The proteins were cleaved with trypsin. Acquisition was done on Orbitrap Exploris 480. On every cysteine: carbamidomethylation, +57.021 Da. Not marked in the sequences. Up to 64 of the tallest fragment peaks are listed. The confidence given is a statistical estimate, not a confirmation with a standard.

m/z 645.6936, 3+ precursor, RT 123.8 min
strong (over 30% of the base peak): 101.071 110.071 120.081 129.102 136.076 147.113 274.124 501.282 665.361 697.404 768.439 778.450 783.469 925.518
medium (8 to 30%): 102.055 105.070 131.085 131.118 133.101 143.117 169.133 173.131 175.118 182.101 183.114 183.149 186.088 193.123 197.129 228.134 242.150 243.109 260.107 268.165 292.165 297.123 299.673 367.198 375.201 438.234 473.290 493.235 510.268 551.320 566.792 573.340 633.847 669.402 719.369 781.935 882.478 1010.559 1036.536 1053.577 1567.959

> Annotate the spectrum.
147.113 -> y1 +K, 367.198 -> y3 +GY, 438.234 -> y4 +A, 551.320 -> y5 +L, 665.361 -> y6 +N, 778.450 -> y7 +I, 925.518 -> y8 +F, 1053.577 -> y9 +Q, 501.282 -> b4, 299.673 -> b5(2+) +P, 697.404 -> b6 +V, 768.439 -> b7 +A, 882.478 -> b8 +N, 1010.559 -> b9 +Q, 129.102 -> y1-18, 292.165 -> y2-18, 1036.536 -> y9-17, 473.290 -> a4, 169.133 -> int VP-28, 186.088 -> int AN, 197.129 -> int VP, 228.134 -> int IN, 242.150 -> int LAG, 243.109 -> int NQ, 260.107 -> int CV, 268.165 -> int PVA, 274.124 -> int LC, 375.201 -> int FIN, 510.268 -> int PVANQ, 101.071 -> imm(Q), 120.081 -> imm(F), 136.076 -> imm(Y)

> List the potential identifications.
KLCVPVANQFINLAGYK
Confidence: 90%
Other candidates: nothing close

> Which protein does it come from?
Cytochrome b-c1 complex subunit 7, mitochondrial (QCR7, P00128), residues 23 to 39.

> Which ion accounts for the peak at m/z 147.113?
Peak m/z 147.113 -> y1: the last residue (K), charge 1+.